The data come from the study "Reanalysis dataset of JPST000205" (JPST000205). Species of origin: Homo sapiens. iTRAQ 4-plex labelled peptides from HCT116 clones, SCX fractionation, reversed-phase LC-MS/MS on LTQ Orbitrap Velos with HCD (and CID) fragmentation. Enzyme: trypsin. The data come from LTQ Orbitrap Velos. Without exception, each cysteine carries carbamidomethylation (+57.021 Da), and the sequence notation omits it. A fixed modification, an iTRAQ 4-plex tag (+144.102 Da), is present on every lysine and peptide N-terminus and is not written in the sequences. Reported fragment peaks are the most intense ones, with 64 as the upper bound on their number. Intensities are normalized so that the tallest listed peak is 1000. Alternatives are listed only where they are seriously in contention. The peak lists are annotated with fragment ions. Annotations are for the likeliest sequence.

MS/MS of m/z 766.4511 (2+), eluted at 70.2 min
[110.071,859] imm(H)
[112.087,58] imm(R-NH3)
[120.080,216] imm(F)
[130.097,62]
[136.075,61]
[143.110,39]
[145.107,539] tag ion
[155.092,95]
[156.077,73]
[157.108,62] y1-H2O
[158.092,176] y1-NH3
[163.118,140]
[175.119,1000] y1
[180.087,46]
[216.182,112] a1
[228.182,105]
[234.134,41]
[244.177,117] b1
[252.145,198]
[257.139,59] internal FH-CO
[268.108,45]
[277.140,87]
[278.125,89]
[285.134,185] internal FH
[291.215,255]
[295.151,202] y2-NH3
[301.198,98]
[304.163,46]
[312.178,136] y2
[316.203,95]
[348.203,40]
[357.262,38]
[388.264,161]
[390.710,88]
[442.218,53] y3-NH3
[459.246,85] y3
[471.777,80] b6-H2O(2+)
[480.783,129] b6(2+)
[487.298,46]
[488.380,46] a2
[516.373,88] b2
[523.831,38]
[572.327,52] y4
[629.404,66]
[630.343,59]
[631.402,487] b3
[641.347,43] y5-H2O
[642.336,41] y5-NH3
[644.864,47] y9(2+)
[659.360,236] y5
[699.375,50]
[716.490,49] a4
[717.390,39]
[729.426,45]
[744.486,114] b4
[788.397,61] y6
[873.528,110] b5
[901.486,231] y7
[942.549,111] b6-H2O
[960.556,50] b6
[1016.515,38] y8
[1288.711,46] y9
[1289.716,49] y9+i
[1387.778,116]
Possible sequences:
* VKDLESLFHR (prob. 0.99)
Theoretical neutral mass: 1530.8762 Da
Intensity explained: 72%
From protein: Lamin-B2 (LMNB2, Q03252)
Species: Homo sapiens
Observed mass: 1530.888 Da
Residues the ladder does not order: none